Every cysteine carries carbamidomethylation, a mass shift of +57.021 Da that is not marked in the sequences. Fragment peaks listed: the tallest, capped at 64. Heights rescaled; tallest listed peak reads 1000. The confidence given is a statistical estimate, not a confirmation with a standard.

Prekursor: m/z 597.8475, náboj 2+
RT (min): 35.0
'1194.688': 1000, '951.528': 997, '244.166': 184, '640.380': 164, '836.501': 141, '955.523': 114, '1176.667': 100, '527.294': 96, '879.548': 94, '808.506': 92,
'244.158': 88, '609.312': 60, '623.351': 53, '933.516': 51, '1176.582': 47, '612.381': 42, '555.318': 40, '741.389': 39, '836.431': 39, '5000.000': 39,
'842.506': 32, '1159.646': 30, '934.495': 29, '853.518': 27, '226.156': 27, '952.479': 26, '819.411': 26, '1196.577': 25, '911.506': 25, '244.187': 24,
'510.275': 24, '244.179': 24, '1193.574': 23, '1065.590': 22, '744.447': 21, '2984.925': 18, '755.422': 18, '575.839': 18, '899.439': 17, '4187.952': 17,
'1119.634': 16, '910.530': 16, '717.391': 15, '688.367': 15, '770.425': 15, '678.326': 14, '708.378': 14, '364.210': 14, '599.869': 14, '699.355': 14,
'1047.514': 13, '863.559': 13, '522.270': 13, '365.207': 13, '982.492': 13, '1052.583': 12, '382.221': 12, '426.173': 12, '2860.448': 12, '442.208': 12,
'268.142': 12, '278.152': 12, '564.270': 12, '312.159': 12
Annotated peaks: 244.166 = y2 +PK | 555.318 = y5 +PVD | 910.530 = y8 +LEL | 527.294 = b4 | 640.380 = b5 +L | 836.501 = b7 +PV | 951.528 = b8 +D | 226.156 = y2-H2O | 268.142 = b2-NH3 | 623.351 = b5-NH3 | 933.516 = b8-H2O | 934.495 = b8-NH3 | 612.381 = a5 | 808.506 = a7 | 1194.688 = precursor | 312.159 = internal-PVD
Suggested sequence: QRLELPVDPK
Certainty: high, 99%
Formula: C53H91N15O16 | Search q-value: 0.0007 | Order not shown by the fragments: Q1-R2, L3-E4, P6-V7, P9-K10

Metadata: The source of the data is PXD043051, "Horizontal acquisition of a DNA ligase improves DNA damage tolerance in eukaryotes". The biological material was derived from Adineta vaga. Conditions of this sample: material: whole animal soluble protein extract. The sample was digested using trypsin. Recorded on timsTOF Pro.